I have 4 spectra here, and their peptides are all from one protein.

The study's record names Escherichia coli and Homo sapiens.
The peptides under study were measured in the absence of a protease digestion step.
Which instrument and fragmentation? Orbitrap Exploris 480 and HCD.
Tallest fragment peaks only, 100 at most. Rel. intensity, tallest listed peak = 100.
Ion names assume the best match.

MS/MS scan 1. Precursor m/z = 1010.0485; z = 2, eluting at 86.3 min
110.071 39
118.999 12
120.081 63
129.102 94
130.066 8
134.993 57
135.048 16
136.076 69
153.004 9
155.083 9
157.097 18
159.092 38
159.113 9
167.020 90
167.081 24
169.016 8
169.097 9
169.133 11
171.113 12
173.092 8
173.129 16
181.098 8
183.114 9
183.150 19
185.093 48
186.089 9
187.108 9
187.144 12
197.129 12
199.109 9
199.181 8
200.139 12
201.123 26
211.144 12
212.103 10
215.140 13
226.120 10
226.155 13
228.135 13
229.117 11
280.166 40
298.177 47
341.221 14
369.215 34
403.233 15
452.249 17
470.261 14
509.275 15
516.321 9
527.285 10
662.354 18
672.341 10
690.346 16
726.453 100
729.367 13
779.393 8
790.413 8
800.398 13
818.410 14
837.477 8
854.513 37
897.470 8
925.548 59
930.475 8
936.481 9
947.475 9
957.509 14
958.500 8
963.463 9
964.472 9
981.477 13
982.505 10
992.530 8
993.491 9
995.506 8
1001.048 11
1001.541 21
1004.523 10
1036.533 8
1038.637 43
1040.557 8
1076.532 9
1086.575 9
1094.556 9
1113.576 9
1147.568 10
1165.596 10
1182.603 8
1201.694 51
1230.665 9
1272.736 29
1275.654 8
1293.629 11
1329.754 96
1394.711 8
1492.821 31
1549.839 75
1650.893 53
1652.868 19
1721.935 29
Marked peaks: [(403.233, "y3 +REV"), (516.321, "y4 +L"), (726.453, "y6 +PL"), (854.513, "y7 +Q"), (925.548, "y8 +A"), (1038.637, "y9 +L"), (1201.694, "y10 +Y"), (1272.736, "y11 +A"), (1329.754, "y12 +G"), (1492.821, "y13 +Y"), (1549.839, "y14 +G"), (1650.893, "y15 +T"), (1721.935, "y16 +A"), (185.093, "b2 +PS"), (298.177, "b3 +L"), (369.215, "b4 +A"), (470.261, "b5 +T"), (527.285, "b6 +G"), (690.346, "b7 +Y"), (818.410, "b9 +GA"), (981.477, "b10 +Y"), (1094.556, "b11 +L"), (1165.596, "b12 +A"), (229.117, "y2-H2O"), (837.477, "y7-NH3"), (167.081, "b2-H2O"), (280.166, "b3-H2O"), (452.249, "b5-H2O"), (509.275, "b6-H2O"), (672.341, "b7-H2O"), (729.367, "b8-H2O"), (800.398, "b9-H2O"), (963.463, "b10-H2O"), (1076.532, "b11-H2O"), (1147.568, "b12-H2O"), (1275.654, "b13-H2O"), (157.097, "a2"), (341.221, "a4"), (662.354, "a7"), (790.413, "a9"), (1001.048, "p-H2O^2+"), (1001.541, "p-NH3^2+"), (155.083, "int. AT-H2O"), (173.092, "int. AT"), (173.129, "int. SL-CO"), (183.114, "int. SL-H2O"), (183.150, "int. PL-CO"), (201.123, "int. SL"), (211.144, "int. PL"), (226.120, "int. QP"), (136.076, "Y immonium"), (964.472, "b10-H2O M+1")]
Top hit: PSLATGYGAYLAQPLLREV - 99%

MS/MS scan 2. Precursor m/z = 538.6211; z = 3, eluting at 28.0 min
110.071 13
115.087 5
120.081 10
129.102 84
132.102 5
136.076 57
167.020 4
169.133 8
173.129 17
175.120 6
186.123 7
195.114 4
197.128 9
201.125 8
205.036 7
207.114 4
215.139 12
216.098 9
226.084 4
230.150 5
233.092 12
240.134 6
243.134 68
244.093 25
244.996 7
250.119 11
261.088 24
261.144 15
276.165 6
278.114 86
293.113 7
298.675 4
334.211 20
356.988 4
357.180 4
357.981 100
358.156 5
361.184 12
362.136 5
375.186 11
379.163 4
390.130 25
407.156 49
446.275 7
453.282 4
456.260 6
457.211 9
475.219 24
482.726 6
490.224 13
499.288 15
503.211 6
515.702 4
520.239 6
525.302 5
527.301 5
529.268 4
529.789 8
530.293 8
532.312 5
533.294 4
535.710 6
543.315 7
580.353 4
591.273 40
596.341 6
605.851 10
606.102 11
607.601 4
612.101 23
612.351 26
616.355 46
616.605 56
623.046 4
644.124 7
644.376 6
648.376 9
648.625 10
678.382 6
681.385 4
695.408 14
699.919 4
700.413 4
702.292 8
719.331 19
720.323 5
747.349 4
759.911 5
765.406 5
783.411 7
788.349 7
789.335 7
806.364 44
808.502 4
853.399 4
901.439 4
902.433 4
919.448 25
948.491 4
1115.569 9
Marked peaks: [(361.184, "y3 +ARD"), (490.224, "y4 +E"), (591.273, "y5 +T"), (719.331, "y6 +Q"), (806.364, "y7 +S"), (919.448, "y8 +L"), (1115.569, "y10 +PV"), (243.134, "b2 +LE"), (499.288, "b4 +KQ"), (596.341, "b5 +P"), (298.675, "b5^2+"), (695.408, "b6 +V"), (788.349, "y7-H2O"), (789.335, "y7-NH3"), (901.439, "y8-H2O"), (678.382, "b6-NH3"), (215.139, "a2"), (453.282, "int. KQPV"), (525.302, "int. PVLSQ")]
Top hit: LEKQPVLSQTEARD - 99%

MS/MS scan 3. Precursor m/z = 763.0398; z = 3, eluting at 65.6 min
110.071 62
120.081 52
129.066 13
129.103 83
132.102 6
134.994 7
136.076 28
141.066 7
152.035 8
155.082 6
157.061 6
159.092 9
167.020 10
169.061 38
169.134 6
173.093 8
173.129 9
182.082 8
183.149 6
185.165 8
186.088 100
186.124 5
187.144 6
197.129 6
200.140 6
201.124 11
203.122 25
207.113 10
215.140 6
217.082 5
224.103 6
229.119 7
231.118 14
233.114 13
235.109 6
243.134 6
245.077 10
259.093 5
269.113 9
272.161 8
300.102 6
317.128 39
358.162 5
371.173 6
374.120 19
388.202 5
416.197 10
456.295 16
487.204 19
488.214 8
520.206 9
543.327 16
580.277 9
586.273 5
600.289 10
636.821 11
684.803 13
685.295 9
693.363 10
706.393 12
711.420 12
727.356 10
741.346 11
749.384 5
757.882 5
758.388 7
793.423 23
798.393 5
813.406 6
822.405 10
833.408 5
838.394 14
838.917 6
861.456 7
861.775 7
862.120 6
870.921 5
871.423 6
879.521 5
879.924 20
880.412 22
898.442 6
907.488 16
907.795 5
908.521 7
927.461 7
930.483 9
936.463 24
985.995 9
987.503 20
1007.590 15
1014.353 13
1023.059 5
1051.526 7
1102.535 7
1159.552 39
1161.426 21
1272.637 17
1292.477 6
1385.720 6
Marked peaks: [(132.102, "y1 +I"), (456.295, "y4 +PRA"), (543.327, "y5 +S"), (706.393, "y6 +Y"), (793.423, "y7 +S"), (930.483, "y8 +H"), (987.503, "y9 +G"), (1102.535, "y10 +D"), (1159.552, "y11 +G"), (580.277, "y11^2+"), (1272.637, "y12 +L"), (636.821, "y12^2+"), (1385.720, "y13 +L"), (693.363, "y13^2+"), (757.882, "y14^2+ +E"), (822.405, "y15^2+ +E"), (879.924, "y16^2+ +D"), (936.463, "y17^2+ +I"), (985.995, "y18^2+ +V"), (1051.526, "y19^2+ +M"), (186.088, "b2 +GQ"), (317.128, "b3 +M"), (416.197, "b4 +V"), (813.406, "y15-H2O^2+"), (870.921, "y16-H2O^2+"), (927.461, "y17-H2O^2+"), (169.061, "b2-NH3"), (300.102, "b3-NH3"), (388.202, "a4"), (201.124, "int. ID-CO"), (203.122, "int. MV-CO"), (215.140, "int. EL-CO"), (217.082, "int. DE-CO"), (229.119, "int. ID"), (231.118, "int. MV"), (243.134, "int. EL"), (245.077, "int. DE"), (259.093, "int. EE"), (358.162, "int. IDE"), (374.120, "int. DEE"), (487.204, "int. IDEE"), (110.071, "H immonium"), (136.076, "Y immonium"), (758.388, "y14^2+ M+1"), (871.423, "y16-H2O^2+ M+1")]
Top hit: GQMVIDEELLGDGHSYSPRAI - 99%

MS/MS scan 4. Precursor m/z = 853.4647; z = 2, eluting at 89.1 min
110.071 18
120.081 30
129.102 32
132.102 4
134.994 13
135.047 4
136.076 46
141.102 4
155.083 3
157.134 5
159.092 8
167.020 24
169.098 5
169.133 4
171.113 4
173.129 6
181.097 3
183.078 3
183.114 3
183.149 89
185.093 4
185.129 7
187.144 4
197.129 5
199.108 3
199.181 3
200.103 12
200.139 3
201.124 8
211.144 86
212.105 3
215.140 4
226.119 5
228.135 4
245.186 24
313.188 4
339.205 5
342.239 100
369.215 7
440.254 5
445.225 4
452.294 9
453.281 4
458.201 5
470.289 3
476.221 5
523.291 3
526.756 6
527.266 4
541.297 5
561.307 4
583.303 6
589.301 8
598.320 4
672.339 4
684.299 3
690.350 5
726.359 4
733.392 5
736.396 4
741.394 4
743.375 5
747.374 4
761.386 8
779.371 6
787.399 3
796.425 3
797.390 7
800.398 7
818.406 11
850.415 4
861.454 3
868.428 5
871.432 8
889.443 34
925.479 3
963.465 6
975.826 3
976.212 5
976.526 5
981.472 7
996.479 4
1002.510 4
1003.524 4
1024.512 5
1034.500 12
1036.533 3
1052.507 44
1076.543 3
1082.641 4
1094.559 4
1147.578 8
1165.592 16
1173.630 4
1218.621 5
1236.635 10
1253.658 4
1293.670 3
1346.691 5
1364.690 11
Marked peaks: [(132.102, "y1 +L"), (245.186, "y2 +L"), (342.239, "y3 +P"), (169.098, "b2 +AP"), (369.215, "b4 +SL"), (440.254, "b5 +A"), (541.297, "b6 +T"), (598.320, "b7 +G"), (761.386, "b8 +Y"), (818.406, "b9 +G"), (889.443, "b10 +A"), (1052.507, "b11 +Y"), (1165.592, "b12 +L"), (1236.635, "b13 +A"), (1364.690, "b14 +Q"), (523.291, "b6-H2O"), (743.375, "b8-H2O"), (800.398, "b9-H2O"), (871.432, "b10-H2O"), (1034.500, "b11-H2O"), (1147.578, "b12-H2O"), (1218.621, "b13-H2O"), (141.102, "a2"), (228.135, "a3"), (733.392, "a8"), (861.454, "a10"), (1024.512, "a11"), (313.188, "int. LAQ"), (339.205, "int. QPL"), (136.076, "Y immonium")]
Top hit: APSLATGYGAYLAQPLL - 98%

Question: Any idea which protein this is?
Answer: Proteasome subunit beta type-4 (PSMB4, P28070, Homo sapiens).

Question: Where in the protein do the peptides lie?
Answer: GQMVIDEELLGDGHSYSPRAI (113-133), APSLATGYGAYLAQPLL (179-195), PSLATGYGAYLAQPLLREV (180-198), LEKQPVLSQTEARD (199-212).

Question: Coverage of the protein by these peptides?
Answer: 21% of the sequence (55 out of 264 residues).